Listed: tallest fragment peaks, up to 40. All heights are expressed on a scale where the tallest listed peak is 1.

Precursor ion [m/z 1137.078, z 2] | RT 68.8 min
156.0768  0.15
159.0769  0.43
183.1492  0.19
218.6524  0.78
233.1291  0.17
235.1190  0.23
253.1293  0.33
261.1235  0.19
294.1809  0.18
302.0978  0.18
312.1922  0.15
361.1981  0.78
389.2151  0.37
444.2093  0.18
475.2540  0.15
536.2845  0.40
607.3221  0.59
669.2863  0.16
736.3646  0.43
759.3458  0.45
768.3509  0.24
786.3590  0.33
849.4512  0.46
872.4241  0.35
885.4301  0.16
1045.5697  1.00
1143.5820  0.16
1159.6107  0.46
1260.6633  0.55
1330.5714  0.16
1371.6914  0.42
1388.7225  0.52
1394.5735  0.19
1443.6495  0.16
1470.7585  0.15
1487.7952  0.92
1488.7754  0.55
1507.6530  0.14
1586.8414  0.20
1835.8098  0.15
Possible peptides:
- GSLE[+57.0215]DQVVQTNPVLEAFGNAK (prob. 0.65)
- none of these (prob. 0.35)
Measured neutral mass: 2272.141 Da
Ions assigned:
156.0768  0.15 ?
159.0769  0.43 ?
183.1492  0.19 ?
218.6524  0.78 ?
233.1291  0.17 ?
235.1190  0.23 ?
253.1293  0.33 ?
261.1235  0.19 ?
294.1809  0.18 ?
302.0978  0.18 internal E[+57.0215]D
312.1922  0.15 ?
361.1981  0.78 ?
389.2151  0.37 y4
444.2093  0.18 b4
475.2540  0.15 ?
536.2845  0.40 y5
607.3221  0.59 y6
669.2863  0.16 b6-H2O
736.3646  0.43 y7
759.3458  0.45 ?
768.3509  0.24 b7-H2O
786.3590  0.33 b7
849.4512  0.46 y8
872.4241  0.35 ?
885.4301  0.16 b8
1045.5697  1.00 y10
1143.5820  0.16 ?
1159.6107  0.46 y11
1260.6633  0.55 y12
1330.5714  0.16 ?
1371.6914  0.42 y13-NH3
1388.7225  0.52 y13
1394.5735  0.19 ?
1443.6495  0.16 ?
1470.7585  0.15 y14-NH3
1487.7952  0.92 y14
1488.7754  0.55 ?
1507.6530  0.14 ?
1586.8414  0.20 y15
1835.8098  0.15 ?

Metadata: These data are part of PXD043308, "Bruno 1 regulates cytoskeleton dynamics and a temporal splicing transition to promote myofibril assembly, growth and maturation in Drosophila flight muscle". The sample material stems from Drosophila melanogaster. Sample conditions: material: flight muscle. Protease for the digest: trypsin. Instrument: Q Exactive HF (fragmentation by HCD).